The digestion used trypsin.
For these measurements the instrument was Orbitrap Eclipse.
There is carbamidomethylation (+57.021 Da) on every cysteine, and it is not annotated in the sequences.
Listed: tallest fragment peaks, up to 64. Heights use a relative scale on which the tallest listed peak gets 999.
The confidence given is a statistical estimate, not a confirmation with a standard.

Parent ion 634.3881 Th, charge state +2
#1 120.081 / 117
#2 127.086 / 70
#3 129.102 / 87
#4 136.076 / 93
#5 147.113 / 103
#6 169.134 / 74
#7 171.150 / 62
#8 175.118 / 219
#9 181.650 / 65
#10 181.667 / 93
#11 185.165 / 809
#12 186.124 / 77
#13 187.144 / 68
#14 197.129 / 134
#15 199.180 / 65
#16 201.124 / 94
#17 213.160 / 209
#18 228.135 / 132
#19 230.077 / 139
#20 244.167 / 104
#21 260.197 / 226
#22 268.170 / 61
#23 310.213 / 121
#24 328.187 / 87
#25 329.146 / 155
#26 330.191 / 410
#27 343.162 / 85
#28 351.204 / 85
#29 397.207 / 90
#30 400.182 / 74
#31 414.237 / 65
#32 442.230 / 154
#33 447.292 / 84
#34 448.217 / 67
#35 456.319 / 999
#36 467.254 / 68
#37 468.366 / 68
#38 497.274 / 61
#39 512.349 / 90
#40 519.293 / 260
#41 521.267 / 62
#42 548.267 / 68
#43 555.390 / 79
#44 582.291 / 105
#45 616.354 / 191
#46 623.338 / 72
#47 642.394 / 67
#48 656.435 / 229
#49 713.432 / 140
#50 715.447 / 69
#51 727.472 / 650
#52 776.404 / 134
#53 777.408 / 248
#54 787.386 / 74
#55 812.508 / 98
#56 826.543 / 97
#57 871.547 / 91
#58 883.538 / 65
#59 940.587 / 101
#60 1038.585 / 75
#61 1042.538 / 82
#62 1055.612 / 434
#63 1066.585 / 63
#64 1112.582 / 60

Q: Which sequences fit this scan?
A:
- VIDNVATVPVLK (99%)

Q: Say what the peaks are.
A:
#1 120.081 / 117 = ?
#2 127.086 / 70 = ?
#3 129.102 / 87 = y1-H2O
#4 136.076 / 93 = ?
#5 147.113 / 103 = y1
#6 169.134 / 74 = VP-CO internal
#7 171.150 / 62 = ?
#8 175.118 / 219 = ?
#9 181.650 / 65 = ?
#10 181.667 / 93 = ?
#11 185.165 / 809 = a2
#12 186.124 / 77 = ?
#13 187.144 / 68 = ?
#14 197.129 / 134 = VP internal
#15 199.180 / 65 = ?
#16 201.124 / 94 = TV internal
#17 213.160 / 209 = b2
#18 228.135 / 132 = ?
#19 230.077 / 139 = DN internal
#20 244.167 / 104 = ?
#21 260.197 / 226 = y2
#22 268.170 / 61 = ?
#23 310.213 / 121 = PVL internal
#24 328.187 / 87 = b3
#25 329.146 / 155 = DNV internal
#26 330.191 / 410 = ?
#27 343.162 / 85 = IDN internal
#28 351.204 / 85 = ?
#29 397.207 / 90 = ?
#30 400.182 / 74 = DNVA internal
#31 414.237 / 65 = a4
#32 442.230 / 154 = b4
#33 447.292 / 84 = ?
#34 448.217 / 67 = ?
#35 456.319 / 999 = y4
#36 467.254 / 68 = ?
#37 468.366 / 68 = ?
#38 497.274 / 61 = ?
#39 512.349 / 90 = ?
#40 519.293 / 260 = ?
#41 521.267 / 62 = ?
#42 548.267 / 68 = ?
#43 555.390 / 79 = y5
#44 582.291 / 105 = ?
#45 616.354 / 191 = ?
#46 623.338 / 72 = ?
#47 642.394 / 67 = ?
#48 656.435 / 229 = y6
#49 713.432 / 140 = ?
#50 715.447 / 69 = ?
#51 727.472 / 650 = y7
#52 776.404 / 134 = ?
#53 777.408 / 248 = ?
#54 787.386 / 74 = ?
#55 812.508 / 98 = ?
#56 826.543 / 97 = y8
#57 871.547 / 91 = ?
#58 883.538 / 65 = ?
#59 940.587 / 101 = y9
#60 1038.585 / 75 = y10-NH3
#61 1042.538 / 82 = ?
#62 1055.612 / 434 = y10
#63 1066.585 / 63 = ?
#64 1112.582 / 60 = ?

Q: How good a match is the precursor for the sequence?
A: Calculated m/z 634.3846 implies an error of +5.4 ppm.